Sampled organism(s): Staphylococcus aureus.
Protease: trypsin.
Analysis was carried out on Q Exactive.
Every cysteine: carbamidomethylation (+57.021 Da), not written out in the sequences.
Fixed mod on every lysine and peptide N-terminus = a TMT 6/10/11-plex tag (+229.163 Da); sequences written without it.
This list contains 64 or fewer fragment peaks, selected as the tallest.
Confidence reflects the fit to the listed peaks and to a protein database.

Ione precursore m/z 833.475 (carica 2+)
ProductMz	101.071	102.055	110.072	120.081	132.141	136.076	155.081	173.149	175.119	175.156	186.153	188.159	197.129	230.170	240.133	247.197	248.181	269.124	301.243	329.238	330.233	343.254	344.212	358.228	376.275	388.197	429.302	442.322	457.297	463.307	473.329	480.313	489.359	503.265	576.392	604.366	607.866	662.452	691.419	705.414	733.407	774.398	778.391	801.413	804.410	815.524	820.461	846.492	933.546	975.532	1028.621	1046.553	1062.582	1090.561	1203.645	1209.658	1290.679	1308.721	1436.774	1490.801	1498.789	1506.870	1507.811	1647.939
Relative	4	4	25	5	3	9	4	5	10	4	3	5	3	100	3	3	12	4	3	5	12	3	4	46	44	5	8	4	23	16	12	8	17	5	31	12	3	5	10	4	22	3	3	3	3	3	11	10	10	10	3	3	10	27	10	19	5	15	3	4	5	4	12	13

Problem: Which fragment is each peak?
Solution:
101.071,immonium Q
102.055,immonium E
120.081,immonium F
230.170,intact tag
330.233,a1
358.228,b1
376.275,y1
429.302,a2
457.297,b2
463.307,y2
576.392,y3
604.366,b3
691.419,y4
705.414,a4
733.407,b4
820.461,y5
846.492,b5
933.546,y6
975.532,b6
1062.582,y7
1090.561,b7
1203.645,b8
1209.658,y8
1290.679,b9
1308.721,y9

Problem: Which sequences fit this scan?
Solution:
  QVFELEDLSK, probability 0.99